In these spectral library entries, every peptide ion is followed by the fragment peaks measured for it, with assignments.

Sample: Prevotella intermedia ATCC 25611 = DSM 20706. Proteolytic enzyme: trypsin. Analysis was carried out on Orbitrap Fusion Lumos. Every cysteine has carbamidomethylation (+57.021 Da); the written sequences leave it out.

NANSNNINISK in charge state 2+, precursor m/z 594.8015
86.096(0.085) imm. L/I
87.055(0.190) a1
88.039(0.196)
110.071(0.043)
113.071(0.102)
115.050(0.049)
129.102(0.381) y1-18
130.086(0.094) y1-17
136.076(0.035)
141.066(0.272)
147.113(0.270) y1
155.081(0.043)
158.092(1.000) a2
169.061(0.104) b2-17
173.128(0.041) int. IS-28
175.119(0.140)
178.245(0.049)
186.087(0.732) b2
198.124(0.040)
200.139(0.050) int. NI-28
201.123(0.036) int. IS
202.082(0.135) int. NS
216.134(0.086) y2-18
226.118(0.175)
228.134(0.066) int. NI
229.093(0.045) int. NN
234.145(0.686) y2
238.082(0.048)
266.077(0.075)
283.103(0.153) b3-17
300.130(0.109) b3
315.203(0.076)
316.125(0.051) int. NSN
339.202(0.034)
342.177(0.073) int. NNI
347.228(0.159) y3
391.194(0.131)
413.142(0.040)
429.210(0.037) int. SNNI
430.168(0.065) int. NSNN
444.243(0.048) y4-17
459.736(0.100)
461.272(0.476) y4
466.167(0.040)
471.253(0.036)
472.743(0.058)
473.245(0.065)
485.243(0.046)
493.257(0.039) y9-18(2+)
493.750(0.038) y9-17(2+)
506.220(0.120)
517.249(0.050)
520.263(0.036)
525.246(0.047)
526.226(0.086)
530.258(0.040)
534.264(0.066)
543.254(0.093)
544.254(0.140)
560.755(0.036)
562.816(0.156)
574.355(0.199) y5
581.192(0.039)
585.787(0.292)
586.277(0.278)
598.219(0.045) b6-17
619.304(0.127)
656.336(0.051)
688.398(0.185) y6
694.280(0.044)
711.304(0.052) b7-17
748.389(0.053)
753.351(0.052)
767.440(0.053)
768.443(0.075)
770.380(0.060)
785.411(0.036) y7-17
802.440(0.230) y7
828.389(0.040)
832.440(0.066)
853.387(0.083)
872.453(0.064) y8-17
876.392(0.041)
877.389(0.066)
882.484(0.049)
889.471(0.428) y8
899.354(0.096)
899.457(0.058)
918.459(0.035)
969.464(0.047)
970.471(0.051)
986.488(0.177) y9-17
991.464(0.059)
996.535(0.042)
1003.514(0.498) y9
1060.521(0.037)
1067.509(0.085)
1075.554(0.037)
1084.536(0.191)
1085.534(0.226)
P(correct): 0.99

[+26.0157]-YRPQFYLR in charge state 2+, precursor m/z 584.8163
86.096(0.048) imm. L/I
112.087(0.023) imm. R-17
113.071(0.053)
115.086(0.015)
116.070(0.013)
120.080(0.109) imm. F
129.102(0.012)
136.076(0.156) imm. Y
141.102(0.012)
147.113(0.010)
158.092(0.041) y1-17
162.091(0.030) a1
166.086(0.021)
173.128(0.014)
175.119(0.279) y1
201.123(0.015)
207.113(0.022)
226.118(0.031) int. PQ
256.145(0.014)
271.177(0.044) y2-17
286.119(0.010)
287.139(0.014)
288.203(0.019) y2
303.145(0.494)
304.166(0.020)
329.161(0.158) b2-17
346.187(0.081) b2
359.687(0.037) b5(2+)
373.188(0.024) int. PQF
403.714(0.020) y6-17(2+)
412.227(0.183) y6(2+)
427.221(0.021)
434.239(0.021) y3-17
441.218(0.018) b6(2+)
451.266(0.028) y3
481.764(0.037) y7-17(2+)
490.277(0.218) y7(2+)
494.772(0.013)
508.255(0.013)
536.251(0.024) int. PQFY
554.784(0.019)
555.291(0.041)
563.295(0.051)
571.298(0.038) b4
575.812(0.028) precursor-18(2+)
576.304(0.116) precursor-17(2+)
581.308(0.011) y4-17
598.335(0.062) y4
599.293(0.016)
642.325(0.013)
659.352(0.024)
690.372(0.029) a5
701.342(0.012) b5-17
714.321(0.045)
718.367(0.109) b5
726.393(0.043) y5
769.395(0.011)
788.412(0.010)
789.394(0.019)
805.432(0.013)
806.420(0.032) y6-17
823.445(1.000) y6
853.435(0.037) a6
877.383(0.034)
881.429(0.152) b6
885.442(0.015)
921.435(0.013)
941.471(0.011)
962.518(0.014) y7-17
966.518(0.134) a7
994.513(0.137) b7
1011.539(0.011)
1012.525(0.040)
1054.516(0.012)
1125.581(0.022)
P(correct): 0.85